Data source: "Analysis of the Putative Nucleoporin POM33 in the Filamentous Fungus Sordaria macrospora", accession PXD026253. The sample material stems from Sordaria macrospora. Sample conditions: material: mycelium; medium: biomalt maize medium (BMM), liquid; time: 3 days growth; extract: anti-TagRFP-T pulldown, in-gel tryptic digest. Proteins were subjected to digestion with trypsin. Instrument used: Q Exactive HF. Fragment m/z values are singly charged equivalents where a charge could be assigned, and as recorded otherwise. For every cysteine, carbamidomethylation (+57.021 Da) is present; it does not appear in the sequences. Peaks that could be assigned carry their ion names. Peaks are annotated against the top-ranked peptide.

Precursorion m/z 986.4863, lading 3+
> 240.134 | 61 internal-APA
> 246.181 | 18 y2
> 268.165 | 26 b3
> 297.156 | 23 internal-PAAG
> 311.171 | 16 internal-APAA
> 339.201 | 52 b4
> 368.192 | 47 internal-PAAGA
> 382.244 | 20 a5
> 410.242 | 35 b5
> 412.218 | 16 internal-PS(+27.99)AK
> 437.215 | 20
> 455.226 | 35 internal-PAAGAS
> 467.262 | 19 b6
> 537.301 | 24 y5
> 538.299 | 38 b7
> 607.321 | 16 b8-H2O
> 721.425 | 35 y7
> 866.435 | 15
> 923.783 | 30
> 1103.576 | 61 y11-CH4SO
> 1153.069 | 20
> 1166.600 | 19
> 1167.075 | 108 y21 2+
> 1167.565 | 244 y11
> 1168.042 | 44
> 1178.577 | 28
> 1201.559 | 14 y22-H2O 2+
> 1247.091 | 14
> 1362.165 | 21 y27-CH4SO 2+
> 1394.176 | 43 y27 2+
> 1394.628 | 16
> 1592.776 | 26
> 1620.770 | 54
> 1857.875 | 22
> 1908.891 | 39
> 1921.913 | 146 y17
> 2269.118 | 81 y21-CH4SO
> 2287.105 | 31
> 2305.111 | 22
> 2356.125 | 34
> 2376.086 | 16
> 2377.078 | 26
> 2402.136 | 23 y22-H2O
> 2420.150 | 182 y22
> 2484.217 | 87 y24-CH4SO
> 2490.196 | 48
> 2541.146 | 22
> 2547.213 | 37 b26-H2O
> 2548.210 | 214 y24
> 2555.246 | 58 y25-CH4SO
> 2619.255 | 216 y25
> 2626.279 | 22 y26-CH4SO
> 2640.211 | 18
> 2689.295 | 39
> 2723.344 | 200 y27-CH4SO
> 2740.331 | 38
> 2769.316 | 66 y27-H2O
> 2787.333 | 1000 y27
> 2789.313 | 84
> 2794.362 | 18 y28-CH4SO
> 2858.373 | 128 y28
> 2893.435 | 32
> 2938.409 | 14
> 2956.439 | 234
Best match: VAPAAGASPS(+27.99)AKPQYTQHPM(+15.99)SDAIGSFVK (25%); or VAPAAGAS(+27.99)PSAKPQYTQHPM(+15.99)SDAIGSFVK (10%)
The site of the modification is ambiguous.